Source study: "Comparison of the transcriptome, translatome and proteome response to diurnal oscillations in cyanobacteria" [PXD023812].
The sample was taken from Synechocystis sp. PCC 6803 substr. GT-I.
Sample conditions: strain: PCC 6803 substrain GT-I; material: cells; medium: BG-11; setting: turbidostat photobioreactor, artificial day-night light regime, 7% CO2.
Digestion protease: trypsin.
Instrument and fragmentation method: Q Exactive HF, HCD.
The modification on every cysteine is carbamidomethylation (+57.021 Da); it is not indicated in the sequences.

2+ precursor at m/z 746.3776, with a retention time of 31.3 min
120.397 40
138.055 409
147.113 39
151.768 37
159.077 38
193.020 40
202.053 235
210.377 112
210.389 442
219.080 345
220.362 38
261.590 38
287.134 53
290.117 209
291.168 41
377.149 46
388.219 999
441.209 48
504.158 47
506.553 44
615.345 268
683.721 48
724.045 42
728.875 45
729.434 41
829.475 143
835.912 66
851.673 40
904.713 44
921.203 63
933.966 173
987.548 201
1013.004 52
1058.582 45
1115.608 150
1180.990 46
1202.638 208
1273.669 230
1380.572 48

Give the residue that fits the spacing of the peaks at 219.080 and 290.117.
With a residue mass of 71.037, alanine (A) matches the gap of 71.037.

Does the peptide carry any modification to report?
Yes, modified as follows: oxidation on M2.

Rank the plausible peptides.
AM[+15.9949]ASGASATIGGIPGSK
Estimated probability: 99%

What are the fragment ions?
147.11: y1, 159.08: int. AS, 219.08: b2, 287.13: int. ASGA, 290.12: b3, 291.17: y3, 377.15: b4, 388.22: y4, 441.21: b6-64, 615.35: y7, 829.48: y9, 987.55: y11, 1058.58: y12, 1115.61: y13, 1202.64: y14, 1273.67: y15